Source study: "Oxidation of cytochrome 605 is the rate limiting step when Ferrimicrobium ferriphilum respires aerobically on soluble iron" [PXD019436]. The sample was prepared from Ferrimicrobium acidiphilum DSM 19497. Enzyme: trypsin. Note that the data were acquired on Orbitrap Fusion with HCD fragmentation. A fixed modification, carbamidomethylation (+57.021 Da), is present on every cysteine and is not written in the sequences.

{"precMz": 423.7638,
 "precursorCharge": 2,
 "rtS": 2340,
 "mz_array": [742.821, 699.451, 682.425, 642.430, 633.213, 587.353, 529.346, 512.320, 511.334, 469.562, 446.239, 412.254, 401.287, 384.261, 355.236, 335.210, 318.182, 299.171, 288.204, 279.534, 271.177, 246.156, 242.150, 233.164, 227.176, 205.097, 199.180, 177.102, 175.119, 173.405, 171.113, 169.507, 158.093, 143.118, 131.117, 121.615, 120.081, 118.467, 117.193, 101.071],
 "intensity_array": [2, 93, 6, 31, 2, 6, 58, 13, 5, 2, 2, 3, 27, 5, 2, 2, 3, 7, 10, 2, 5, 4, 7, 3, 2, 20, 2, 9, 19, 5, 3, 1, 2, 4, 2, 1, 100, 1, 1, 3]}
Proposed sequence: FGLQLIR 99%
Mods: none
Elemental formula: C40H67N11O9
Precursor error: +0.9 ppm
Bond coverage: 6 of 6
Organism: Ferrimicrobium acidiphilum
Precursor neutral mass: 845.513 Da
Peak assignments: 101.071 Q immonium | 120.081 F immonium | 143.118 GL-28 internal | 158.093 y1-17 | 171.113 GL internal | 175.119 y1 | 177.102 a2 | 199.180 LI-28 internal | 205.097 b2 | 227.176 LI internal | 242.150 LQ internal | 271.177 y2-17 | 288.204 y2 | 299.171 GLQ internal | 318.182 b3 | 355.236 LQL internal | 384.261 y3-17 | 401.287 y3 | 412.254 GLQL internal | 446.239 b4 | 511.334 y4-18 | 512.320 y4-17 | 529.346 y4 | 642.430 y5 | 682.425 y6-17 | 699.451 y6